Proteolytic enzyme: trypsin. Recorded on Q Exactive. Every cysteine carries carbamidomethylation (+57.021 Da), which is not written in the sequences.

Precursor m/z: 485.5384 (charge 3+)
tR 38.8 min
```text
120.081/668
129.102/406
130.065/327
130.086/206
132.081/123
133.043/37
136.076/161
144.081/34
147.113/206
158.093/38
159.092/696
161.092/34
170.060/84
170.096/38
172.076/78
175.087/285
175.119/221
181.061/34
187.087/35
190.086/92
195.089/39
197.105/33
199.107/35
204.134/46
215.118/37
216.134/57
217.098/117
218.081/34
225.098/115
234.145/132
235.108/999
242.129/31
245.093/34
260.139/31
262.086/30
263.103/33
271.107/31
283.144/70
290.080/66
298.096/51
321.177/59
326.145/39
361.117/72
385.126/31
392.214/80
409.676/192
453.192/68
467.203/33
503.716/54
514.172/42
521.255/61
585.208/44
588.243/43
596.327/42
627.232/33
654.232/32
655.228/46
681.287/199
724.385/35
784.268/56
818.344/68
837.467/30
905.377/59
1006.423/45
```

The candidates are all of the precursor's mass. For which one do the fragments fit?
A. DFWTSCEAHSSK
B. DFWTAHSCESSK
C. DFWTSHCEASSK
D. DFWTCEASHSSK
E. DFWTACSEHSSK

DFWTSHCEASSK, labeled C. Matches (b and y ions) = 11 for A, 9 for B, 14 for C, 9 for D and 9 for E.

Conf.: 0.99
Peak assignments:
120.081  imm. F
129.102  y1-H2O+
130.086  y1-NH3+
133.043  imm. C(cam)
147.113  y1+
159.092  imm. W
161.092  y3++
197.105  SH-CO internal
216.134  y2-H2O+
225.098  SH internal
234.145  y2+
235.108  a2+
245.093  b2-H2O+
262.086  CE-CO internal
263.103  b2+
290.080  CE internal
298.096  HC internal
321.177  y3+
326.145  TSH internal
361.117  CEA internal
385.126  SHC internal
392.214  y4+
409.676  y7++
453.192  y8++
503.716  y9++
514.172  SHCE internal
521.255  y5+
588.243  y10-NH3++
681.287  y6+
818.344  y7+
905.377  y8+
1006.423  y9+